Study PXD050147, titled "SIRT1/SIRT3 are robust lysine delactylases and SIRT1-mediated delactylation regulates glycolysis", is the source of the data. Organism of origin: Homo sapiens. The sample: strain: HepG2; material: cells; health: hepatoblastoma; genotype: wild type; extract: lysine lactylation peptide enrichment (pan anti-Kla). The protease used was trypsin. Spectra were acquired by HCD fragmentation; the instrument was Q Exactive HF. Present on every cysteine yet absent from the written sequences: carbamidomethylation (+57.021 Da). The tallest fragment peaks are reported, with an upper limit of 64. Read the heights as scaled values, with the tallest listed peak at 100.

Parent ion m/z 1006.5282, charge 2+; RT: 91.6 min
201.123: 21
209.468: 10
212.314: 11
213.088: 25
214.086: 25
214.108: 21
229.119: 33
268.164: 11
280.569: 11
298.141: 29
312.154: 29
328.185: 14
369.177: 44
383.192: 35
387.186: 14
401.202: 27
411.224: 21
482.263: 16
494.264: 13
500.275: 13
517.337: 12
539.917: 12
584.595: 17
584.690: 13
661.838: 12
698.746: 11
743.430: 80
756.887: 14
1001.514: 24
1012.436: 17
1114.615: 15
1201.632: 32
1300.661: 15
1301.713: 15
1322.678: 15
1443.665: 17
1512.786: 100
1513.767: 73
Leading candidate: IDVTAPDVSIEEPEGK(lac)LK, 0.40
Measured neutral mass: 2011.042 Da
Peak annotations: 517.34 is y4; 743.43 is y6 +PE; 1001.51 is y8 +EE; 1114.62 is y9 +I; 1201.63 is y10 +S; 1512.79 is y13 +PDV; 756.89 is y13²⁺; 229.12 is b2 +ID; 328.19 is b3 +V; 500.28 is b5 +TA; 411.22 is b4-H2O; 482.26 is b5-H2O; 201.12 is a2; 213.09 is int PD; 312.15 is int PDV; 369.18 is int EGK(lac)-H2O; 383.19 is int APDV; 387.19 is int EGK(lac)